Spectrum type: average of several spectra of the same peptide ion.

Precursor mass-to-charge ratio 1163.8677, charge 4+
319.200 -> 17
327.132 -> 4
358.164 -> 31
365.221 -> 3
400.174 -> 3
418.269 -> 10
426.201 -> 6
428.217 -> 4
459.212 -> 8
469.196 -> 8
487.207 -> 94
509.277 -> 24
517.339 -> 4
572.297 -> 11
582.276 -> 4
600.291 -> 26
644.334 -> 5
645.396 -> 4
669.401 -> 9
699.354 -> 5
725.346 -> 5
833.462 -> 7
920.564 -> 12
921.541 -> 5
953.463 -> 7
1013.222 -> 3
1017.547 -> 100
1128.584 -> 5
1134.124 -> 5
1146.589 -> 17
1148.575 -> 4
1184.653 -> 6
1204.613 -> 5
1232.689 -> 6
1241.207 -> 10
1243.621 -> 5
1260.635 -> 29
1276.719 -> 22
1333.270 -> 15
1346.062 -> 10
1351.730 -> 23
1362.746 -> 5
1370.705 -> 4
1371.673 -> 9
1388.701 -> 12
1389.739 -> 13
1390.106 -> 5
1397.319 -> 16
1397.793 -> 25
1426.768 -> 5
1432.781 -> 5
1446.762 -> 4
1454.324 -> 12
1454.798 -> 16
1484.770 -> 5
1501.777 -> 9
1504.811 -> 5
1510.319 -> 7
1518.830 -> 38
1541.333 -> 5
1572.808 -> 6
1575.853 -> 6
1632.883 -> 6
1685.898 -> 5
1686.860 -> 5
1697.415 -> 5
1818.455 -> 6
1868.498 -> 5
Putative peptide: DLEEIPDNVIADLDIHPVKRIEEVLTLALQNEPSGMQVVTAK (prob. 0.90)
Modified residues: none
Theoretical neutral mass: 4651.4419 Da
Cleavages seen: 15 of 41
Order not fixed by the main ion series: D1-E3, P6-T26, P33-S34, G35-M36, T40-K42
What each peak is: 1017.55 y10, 487.21 b4, 358.16 b3, 1260.64 y12, 600.29 b5, 509.28 y10 2+, 1351.73 y37 3+, 319.20 y3, 1146.59 y11, 1388.70 y13, 572.30 a5, 418.27 y4, 1371.67 y13-NH3, 1501.78 y14, 469.20 b4-H2O, 459.21 a4, 833.46 y8, 1572.81 y15, 426.20 internal-PDNV, 1128.58 y11-H2O, 1685.90 y16, 582.28 b5-H2O, 517.34 y5, 327.13 internal-PDN, 645.40 y6

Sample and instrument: Organism: Escherichia coli. Fragmentation by HCD.